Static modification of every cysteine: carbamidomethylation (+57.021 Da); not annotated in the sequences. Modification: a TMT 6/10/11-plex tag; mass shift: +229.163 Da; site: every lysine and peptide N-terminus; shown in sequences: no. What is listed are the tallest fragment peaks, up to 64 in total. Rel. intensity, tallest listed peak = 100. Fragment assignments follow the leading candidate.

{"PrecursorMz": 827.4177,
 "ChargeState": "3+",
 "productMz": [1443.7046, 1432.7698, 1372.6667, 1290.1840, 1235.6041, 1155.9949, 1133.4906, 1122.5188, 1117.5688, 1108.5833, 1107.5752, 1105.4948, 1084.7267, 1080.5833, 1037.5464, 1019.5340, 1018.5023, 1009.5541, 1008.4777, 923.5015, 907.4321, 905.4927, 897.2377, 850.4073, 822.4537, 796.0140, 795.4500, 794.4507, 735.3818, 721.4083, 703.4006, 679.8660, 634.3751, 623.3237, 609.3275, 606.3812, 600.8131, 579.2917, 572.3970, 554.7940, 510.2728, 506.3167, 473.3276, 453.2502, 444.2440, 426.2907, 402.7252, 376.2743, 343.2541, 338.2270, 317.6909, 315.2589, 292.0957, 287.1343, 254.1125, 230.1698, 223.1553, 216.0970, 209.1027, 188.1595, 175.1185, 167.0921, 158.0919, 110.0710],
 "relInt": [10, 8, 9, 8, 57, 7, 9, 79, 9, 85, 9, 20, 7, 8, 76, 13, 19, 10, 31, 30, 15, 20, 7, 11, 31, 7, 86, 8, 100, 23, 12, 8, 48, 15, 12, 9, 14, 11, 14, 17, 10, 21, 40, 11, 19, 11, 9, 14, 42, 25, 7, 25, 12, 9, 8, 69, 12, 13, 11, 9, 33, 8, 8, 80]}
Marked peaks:
| m/z | ion |
|---|---|
| 175.1185 | y(1) +R |
| 579.2917 | y(5) |
| 735.3818 | y(7) +GV |
| 850.4073 | y(8) +D |
| 907.4321 | y(9) +G |
| 1008.4777 | y(10) +T |
| 1122.5188 | y(11) +N |
| 1235.6041 | y(12) +I |
| 1372.6667 | y(13) +H |
| 1443.7046 | y(14) +A |
| 343.2541 | b(1) +I |
| 506.3167 | b(2) +Y |
| 634.3751 | b(3) +Q |
| 721.4083 | b(4) +S |
| 822.4537 | b(5) +T |
| 923.5015 | b(6) +T |
| 1037.5464 | b(7) +N |
| 1108.5833 | b(8) +A |
| 623.3237 | b(9) 2+ +H |
| 679.8660 | b(10) 2+ +I |
| 158.0919 | y(1)-NH3 |
| 1105.4948 | y(11)-NH3 |
| 703.4006 | b(4)-H2O |
| 905.4927 | b(6)-H2O |
| 1019.5340 | b(7)-H2O |
| 315.2589 | a(1) |
| 606.3812 | a(3) |
| 1009.5541 | a(7) |
| 1080.5833 | a(8) |
| 209.1027 | int(AH) |
| 216.0970 | int(QS) |
| 287.1343 | int(TNA) |
| 292.0957 | int(GM[Dioxidation]A) |
| 110.0710 | imm H |
| 230.1698 | intact tag |
Peptide call: IYQSTTNAHINTGDGVGM[Dioxidation]ALR
Confidence: 85%
Other contenders: another sequence or form, 15%
Mods: dioxidation on M18 | Error: -0.6 ppm | Share of listed intensity explained: 71% | Bond coverage: 16 of 20 | Precursor neutral mass: 2479.231 Da | Residues the ladder does not order: G15-V16, G17-L20

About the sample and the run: Digestion protease: trypsin. The spectra were recorded on Orbitrap Fusion Lumos.